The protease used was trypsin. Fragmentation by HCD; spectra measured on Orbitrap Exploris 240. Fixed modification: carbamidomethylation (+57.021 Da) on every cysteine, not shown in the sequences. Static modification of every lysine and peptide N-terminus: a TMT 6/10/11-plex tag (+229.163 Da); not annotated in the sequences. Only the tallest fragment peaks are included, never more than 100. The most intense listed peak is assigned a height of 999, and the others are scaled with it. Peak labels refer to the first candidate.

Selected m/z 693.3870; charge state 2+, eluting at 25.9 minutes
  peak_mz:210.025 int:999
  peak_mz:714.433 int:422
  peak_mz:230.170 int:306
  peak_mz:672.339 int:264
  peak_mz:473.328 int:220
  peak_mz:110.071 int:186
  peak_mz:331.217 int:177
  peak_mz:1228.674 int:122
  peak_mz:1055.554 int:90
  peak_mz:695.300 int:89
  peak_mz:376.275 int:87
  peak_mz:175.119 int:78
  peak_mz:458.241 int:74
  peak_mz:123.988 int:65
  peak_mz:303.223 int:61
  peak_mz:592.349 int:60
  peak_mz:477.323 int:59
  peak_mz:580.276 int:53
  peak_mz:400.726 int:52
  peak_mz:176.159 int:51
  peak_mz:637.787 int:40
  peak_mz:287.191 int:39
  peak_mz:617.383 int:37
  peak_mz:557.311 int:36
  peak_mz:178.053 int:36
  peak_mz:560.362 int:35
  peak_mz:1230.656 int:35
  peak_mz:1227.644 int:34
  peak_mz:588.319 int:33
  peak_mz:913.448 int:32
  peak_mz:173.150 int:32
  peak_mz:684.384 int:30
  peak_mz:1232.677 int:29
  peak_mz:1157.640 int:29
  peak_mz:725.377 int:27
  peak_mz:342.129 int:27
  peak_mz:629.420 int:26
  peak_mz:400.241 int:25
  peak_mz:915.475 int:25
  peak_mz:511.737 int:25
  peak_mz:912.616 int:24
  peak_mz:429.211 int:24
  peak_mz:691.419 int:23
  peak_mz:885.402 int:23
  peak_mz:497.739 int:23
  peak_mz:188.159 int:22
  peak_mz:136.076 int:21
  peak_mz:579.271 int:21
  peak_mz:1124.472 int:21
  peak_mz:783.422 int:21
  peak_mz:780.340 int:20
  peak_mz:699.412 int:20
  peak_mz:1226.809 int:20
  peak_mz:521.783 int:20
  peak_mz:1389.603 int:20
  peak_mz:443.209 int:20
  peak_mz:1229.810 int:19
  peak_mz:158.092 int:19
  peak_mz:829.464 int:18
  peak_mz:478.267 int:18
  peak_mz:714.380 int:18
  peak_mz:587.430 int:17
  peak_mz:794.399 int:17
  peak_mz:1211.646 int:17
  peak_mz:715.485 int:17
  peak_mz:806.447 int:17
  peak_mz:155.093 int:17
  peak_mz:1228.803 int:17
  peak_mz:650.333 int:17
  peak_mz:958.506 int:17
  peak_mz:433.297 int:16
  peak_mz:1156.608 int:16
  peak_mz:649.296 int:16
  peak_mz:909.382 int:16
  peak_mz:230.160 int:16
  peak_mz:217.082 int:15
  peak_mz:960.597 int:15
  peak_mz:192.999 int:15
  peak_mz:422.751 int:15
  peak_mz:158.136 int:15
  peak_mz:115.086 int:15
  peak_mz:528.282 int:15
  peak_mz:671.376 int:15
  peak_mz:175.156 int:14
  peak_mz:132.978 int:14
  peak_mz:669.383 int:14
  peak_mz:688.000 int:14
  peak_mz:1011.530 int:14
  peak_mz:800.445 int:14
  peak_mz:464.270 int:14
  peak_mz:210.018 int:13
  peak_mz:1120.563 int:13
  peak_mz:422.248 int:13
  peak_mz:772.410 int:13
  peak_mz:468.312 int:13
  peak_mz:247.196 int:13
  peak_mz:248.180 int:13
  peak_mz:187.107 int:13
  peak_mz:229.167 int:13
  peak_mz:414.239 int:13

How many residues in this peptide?
Length: 9 residues.

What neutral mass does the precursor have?
1384.759 Da, from (m/z − 1.00728) × 2.

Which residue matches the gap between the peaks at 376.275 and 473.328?
The two peaks differ by 97.053; this matches proline (P), residue mass 97.053.

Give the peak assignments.
376.275 y1+ +K, 473.328 y2+ +P, 560.362 y3+ +S, 617.383 y4+ +G, 714.433 y5+ +P, 829.464 y6+ +D, 958.506 y7+ +E, 1055.554 y8+ +P, 528.282 y8++, 331.217 b1+ +T, 557.311 b3+ +PE, 672.339 b4+ +D, 913.448 b7+ +PGS, 303.223 a1+, 684.384 precursor-H2O++, 342.129 int(PED), 230.170 cleaved tag

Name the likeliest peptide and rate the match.
TPEDPGSPK
Posterior probability: 99%
Runners-up: -
Probably co-isolated: RVAEDDEDDDVDTK/3 at m/z 694.01, with 477.323 y2+, 592.349 y3+, 691.419 y4+, 800.445 b5+, 806.447 y5+, 915.475 b6+, 1389.603 b10+